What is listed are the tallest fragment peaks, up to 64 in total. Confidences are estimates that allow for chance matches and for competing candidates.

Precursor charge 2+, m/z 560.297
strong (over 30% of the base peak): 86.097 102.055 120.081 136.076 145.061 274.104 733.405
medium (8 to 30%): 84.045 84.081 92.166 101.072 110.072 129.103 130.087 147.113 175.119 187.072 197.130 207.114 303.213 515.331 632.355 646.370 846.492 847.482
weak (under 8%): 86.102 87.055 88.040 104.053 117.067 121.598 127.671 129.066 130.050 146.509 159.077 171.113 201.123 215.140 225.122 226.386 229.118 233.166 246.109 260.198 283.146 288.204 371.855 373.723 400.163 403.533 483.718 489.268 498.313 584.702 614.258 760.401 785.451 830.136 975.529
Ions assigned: 175.119: y1 +R, 288.204: y2 +L, 515.331: y4 +NL, 646.370: y5 +M, 733.405: y6 +S, 846.492: y7 +L, 975.529: y8 +E, 145.061: b2 +SG, 274.104: b3 +E, 117.067: a2, 246.109: a3, 159.077: int. GE-CO, 187.072: int. GE, 201.123: int. LS, 84.045: immonium E-H2O, 86.097: immonium L/I, 87.055: immonium N, 102.055: immonium E, 104.053: immonium M
Match: SGELSMNLLR [99%]
Monoisotopic mass: 1118.5754 Da; Bonds covered: 7 of 9; Protein match: SLIT-ROBO Rho GTPase-activating protein 3 (Srgap3, Q812A2)

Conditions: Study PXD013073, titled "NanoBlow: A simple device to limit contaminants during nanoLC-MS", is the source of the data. Derived from Mus musculus. The study tests a simple gas-curtain device (NanoBlow) that keeps contaminant ions out of the mass spectrometer inlet during nanoLC-MS. A mouse brain tryptic digest was injected repeatedly at two peptide loads to follow contaminant build-up and peptide identifications over many injections. Sample conditions: material: brain tryptic digest; dose: 100 ng peptide injected. Proteolysis was carried out with trypsin. These are HCD spectra acquired on Q Exactive.